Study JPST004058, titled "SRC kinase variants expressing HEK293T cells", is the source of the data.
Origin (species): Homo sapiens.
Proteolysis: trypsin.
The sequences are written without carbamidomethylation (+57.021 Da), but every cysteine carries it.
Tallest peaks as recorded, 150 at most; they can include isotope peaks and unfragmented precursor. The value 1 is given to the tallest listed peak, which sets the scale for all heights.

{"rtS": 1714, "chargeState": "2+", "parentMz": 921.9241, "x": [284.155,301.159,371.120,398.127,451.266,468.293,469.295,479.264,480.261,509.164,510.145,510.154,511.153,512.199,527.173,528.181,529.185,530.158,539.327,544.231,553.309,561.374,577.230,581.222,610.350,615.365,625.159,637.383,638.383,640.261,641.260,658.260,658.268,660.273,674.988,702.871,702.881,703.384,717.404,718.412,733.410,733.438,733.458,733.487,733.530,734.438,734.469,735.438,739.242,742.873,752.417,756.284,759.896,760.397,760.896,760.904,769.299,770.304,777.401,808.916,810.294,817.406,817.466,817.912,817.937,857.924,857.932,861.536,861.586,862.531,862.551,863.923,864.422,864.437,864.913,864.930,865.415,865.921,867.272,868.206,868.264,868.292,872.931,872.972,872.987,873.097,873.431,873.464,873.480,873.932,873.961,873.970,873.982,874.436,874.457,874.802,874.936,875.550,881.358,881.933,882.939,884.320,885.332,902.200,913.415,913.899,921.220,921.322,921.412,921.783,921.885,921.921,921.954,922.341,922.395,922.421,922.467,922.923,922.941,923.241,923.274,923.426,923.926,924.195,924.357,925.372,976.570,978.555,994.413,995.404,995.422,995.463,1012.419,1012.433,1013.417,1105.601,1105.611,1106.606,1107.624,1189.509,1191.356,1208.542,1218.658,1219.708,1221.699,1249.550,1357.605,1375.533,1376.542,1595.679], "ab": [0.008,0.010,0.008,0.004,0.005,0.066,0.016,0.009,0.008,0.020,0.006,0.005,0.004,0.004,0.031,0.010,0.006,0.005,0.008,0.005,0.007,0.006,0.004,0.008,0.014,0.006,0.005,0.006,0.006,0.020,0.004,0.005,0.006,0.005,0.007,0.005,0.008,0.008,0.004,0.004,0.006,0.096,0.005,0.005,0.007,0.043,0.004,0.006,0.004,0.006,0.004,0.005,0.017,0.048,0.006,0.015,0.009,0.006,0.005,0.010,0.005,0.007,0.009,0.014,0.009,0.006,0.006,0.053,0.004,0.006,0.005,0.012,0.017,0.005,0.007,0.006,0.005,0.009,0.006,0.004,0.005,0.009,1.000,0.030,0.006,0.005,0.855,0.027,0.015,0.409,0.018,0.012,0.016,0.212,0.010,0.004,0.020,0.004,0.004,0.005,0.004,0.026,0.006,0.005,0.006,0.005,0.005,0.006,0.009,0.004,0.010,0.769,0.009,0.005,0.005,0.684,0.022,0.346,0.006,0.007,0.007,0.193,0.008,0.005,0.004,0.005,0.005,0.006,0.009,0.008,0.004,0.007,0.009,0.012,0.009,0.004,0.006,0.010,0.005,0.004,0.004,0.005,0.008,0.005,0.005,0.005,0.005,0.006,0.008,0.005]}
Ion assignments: y4 468.293; y5 +A 539.327; y7 +PP 733.438; y8 +K 861.536; y9 +D 976.570; y10 +E 1105.601; y10^2+ 553.309; y13^2+ +GEL 702.881; y14^2+ +N 759.896; y15^2+ +D 817.406; b5 625.159; b7 +LE 867.272; b12 1375.533; y4-NH3 451.266; y9-NH3^2+ 480.261; b4-H3PO4 398.127; b5-H3PO4 527.173; b6-H3PO4 640.261; b7-H3PO4 769.299; b8-H3PO4 884.320; b9-H3PO4 1012.433; precursor-H3PO4^2+ 872.931; precursor-NH3^2+ 913.415; precursor^2+ 921.921; y4 M+1 469.295; b5-H3PO4 M+1 528.181; b5-H3PO4 M+2 529.185; b6-H3PO4 M+1 641.260; y13^2+ M+1 703.384; b7-H3PO4 M+1 770.304; y15^2+ M+1 817.912; b12 M+1 1376.542
Match: (ac)-S(ph)DNGELEDKPPAPPVR [very likely]
Precursor mass error: +7.6 ppm | Explained intensity: 38% | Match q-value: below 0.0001 | Observed mass: 1841.834 Da | Residues whose order the peaks leave open: G4-E5, P13-R16